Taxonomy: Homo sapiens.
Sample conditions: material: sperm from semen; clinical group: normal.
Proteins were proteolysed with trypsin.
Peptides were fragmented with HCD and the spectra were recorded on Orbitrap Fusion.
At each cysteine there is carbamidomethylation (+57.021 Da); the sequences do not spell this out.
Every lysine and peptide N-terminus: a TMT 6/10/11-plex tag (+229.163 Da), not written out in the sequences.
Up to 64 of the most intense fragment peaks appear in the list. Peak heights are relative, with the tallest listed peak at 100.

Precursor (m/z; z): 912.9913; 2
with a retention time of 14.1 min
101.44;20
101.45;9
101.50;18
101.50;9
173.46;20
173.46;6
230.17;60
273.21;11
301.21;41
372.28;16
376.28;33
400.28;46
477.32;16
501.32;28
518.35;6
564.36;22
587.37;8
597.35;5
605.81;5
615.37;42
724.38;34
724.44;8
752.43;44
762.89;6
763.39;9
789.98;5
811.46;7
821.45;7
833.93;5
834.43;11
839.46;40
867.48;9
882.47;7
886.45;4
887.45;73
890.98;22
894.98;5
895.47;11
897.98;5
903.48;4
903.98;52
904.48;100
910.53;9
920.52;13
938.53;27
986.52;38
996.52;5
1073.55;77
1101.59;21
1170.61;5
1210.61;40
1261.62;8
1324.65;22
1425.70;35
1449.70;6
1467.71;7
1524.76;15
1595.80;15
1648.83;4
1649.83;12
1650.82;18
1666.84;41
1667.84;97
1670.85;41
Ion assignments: 230.17 tag ion, 273.21 a1, 301.21 b1, 372.28 a2, 376.28 y1, 400.28 b2, 477.32 y2, 501.32 b3, 564.36 y3, 587.37 a4, 597.35 b4-18, 605.81 y8^2+, 615.37 b4, 752.43 b5, 762.89 y11^2+, 763.39 y11^2+ isotope, 811.46 a6, 821.45 b6-18, 839.46 b6, 887.45 y5, 903.98 precursor-18^2+, 904.48 precursor-17^2+, 910.53 a7, 920.52 b7-18, 938.53 b7, 986.52 y6, 1073.55 y7, 1101.59 b8, 1210.61 y8, 1261.62 b9, 1324.65 y9, 1425.70 y10, 1449.70 b11, 1524.76 y11
First choice: AVTNHSVYCSTK
Match probability: 99%
Calculated mass: 1823.9606 Da; Matched intensity: 68%; Bonds covered: 11 of 11; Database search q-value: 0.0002; Protein match: L-xylulose reductase (DCXR, Q7Z4W1); Order taken from the database: none